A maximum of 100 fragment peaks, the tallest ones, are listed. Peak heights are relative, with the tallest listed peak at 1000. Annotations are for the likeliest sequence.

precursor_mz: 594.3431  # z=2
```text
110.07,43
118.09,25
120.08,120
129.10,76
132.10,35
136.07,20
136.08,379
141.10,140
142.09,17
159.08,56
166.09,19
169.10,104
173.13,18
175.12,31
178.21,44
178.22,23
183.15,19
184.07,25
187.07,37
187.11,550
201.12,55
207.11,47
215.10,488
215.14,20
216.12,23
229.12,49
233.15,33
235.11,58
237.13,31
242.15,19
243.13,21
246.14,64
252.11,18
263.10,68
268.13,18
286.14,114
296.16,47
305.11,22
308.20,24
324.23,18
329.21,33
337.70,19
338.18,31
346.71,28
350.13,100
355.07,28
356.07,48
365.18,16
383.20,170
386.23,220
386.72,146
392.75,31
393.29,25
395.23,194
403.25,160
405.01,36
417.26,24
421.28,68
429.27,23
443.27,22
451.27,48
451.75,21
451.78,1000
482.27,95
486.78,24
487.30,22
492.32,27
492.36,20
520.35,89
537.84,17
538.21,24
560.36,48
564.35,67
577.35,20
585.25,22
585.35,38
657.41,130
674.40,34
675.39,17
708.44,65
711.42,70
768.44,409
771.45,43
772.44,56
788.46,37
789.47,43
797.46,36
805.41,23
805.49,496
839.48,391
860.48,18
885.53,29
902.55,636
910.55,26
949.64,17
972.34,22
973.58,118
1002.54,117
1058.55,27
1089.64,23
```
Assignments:
- y1, 132.10
- y2, 246.14
- y3, 383.20
- y4, 482.27
- y6, 708.44
- y7^2, 403.25
- y8, 902.55
- y8^2, 451.78
- y9, 973.58
- y9^2, 487.30
- b2, 215.10
- b3, 286.14
- y2-NH3, 229.12
- y7-NH3, 788.46
- y8-NH3, 885.53
- y8-NH3^2, 443.27
- b3-H2O, 268.13
- b4-H2O, 365.18
- a2, 187.11
- internal AP-CO, 141.10
- internal AP, 169.10
- internal VH, 237.13
- internal HN, 252.11
- internal PPL, 308.20
- internal PLI, 324.23
- internal PPLI, 421.28
- internal PPLIV, 520.35
- internal PLIVH, 560.36
- internal PPLIVH, 657.41
- internal PLIVHN, 674.40
- imm H, 110.07
Putative peptide: DVAPPLIVHNI
Assignment confidence: 0.99
Mods: none; Calculated mass: 1186.6710 Da; Precursor mass error: +0.5 ppm; Explained intensity: 50%; Backbone bonds with an ion: 8 of 10; Protein match: Tyrosine-protein kinase JAK1 (JAK1, P23458); Residues the ladder does not order: D1-V2
Probably co-isolated: DAYAGFIIYR, charge 2, m/z 594.81; its peaks: y1 175.12, b2 187.07, y2 338.18, b3 350.13, y3 451.27, y4 564.35, y5 711.42, y6 768.44, y7 839.48, y8 1002.54

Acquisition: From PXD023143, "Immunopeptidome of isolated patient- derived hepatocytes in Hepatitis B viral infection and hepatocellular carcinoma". Sample source (organism): Homo sapiens. Sample details: extract: HLA-I bound peptides (immunoprecipitation). Take into account that no protease digestion was applied to these peptides. Fragmentation: HCD; instrument: Orbitrap Fusion Lumos.